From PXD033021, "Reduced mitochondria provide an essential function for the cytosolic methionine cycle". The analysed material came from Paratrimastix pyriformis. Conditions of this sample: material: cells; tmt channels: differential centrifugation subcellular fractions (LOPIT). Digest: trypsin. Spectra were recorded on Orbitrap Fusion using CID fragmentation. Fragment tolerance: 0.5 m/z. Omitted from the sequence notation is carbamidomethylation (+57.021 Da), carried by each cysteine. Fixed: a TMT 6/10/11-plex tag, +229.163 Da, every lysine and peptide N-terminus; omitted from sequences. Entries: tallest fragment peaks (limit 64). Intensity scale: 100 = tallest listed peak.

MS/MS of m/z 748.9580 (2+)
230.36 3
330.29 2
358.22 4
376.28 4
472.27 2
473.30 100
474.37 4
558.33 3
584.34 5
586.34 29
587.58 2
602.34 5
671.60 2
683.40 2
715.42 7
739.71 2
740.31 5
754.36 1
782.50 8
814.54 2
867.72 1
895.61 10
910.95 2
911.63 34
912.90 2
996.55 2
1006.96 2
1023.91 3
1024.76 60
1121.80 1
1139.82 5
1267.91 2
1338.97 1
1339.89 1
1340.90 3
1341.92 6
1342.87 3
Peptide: QDLPVLEPK (high)
Formula: C63[13C]8H119N13[15N]2O19
Explained intensity: 84%
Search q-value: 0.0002
Species: Paratrimastix pyriformis
Residues whose order the peaks leave open: E7-P8
Ion assignments:
ion	m/z
a1	330.29
y1	376.28
b2 or y2	473.30
a3	558.33
y3-H2O	584.34
b3	586.34
y3	602.34
b4	683.40
y4	715.42
b5	782.50
y5	814.54
b6	895.61
y6	911.63
y7	1024.76
y8	1139.82